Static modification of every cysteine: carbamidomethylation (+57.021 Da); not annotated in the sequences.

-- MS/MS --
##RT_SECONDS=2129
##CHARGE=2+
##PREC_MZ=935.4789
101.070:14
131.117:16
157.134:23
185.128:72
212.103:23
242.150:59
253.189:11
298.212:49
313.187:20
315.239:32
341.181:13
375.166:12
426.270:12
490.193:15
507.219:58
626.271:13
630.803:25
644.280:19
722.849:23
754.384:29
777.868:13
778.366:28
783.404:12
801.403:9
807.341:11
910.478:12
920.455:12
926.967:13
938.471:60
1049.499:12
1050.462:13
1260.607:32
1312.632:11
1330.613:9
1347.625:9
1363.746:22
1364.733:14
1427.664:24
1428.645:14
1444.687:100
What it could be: {"LALQPSPLDKYHPNYN": "99%"}
Calculated mass: 1868.9421 Da
Error: +0.6 ppm
Matched intensity: 75%
Backbone bonds with an ion: 9 of 15
Fragment assignments: 507.219 [y4+] | 644.280 [y5+] | 807.341 [y6+] | 1050.462 [y8+] | 1260.607 [y10+] | 630.803 [y10++] | 1347.625 [y11+] | 1444.687 [y12+] | 722.849 [y12++] | 185.128 [b2+] | 298.212 [b3+] | 426.270 [b4+] | 1363.746 [b12+] | 490.193 [y4-NH3+] | 1330.613 [y11-NH3+] | 1427.664 [y12-NH3+] | 777.868 [y13-H2O++] | 778.366 [y13-NH3++] | 157.134 [a2+] | 926.967 [prec-NH3++] | 212.103 [PN internal] | 242.150 [LQ internal] | 313.187 [ALQ internal] | 375.166 [PNY internal] | 754.384 [PLDKYH internal] | 101.070 [Q immonium]

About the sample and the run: The sample: run type: standard. Fragmentation by HCD. Source: synthetic peptides.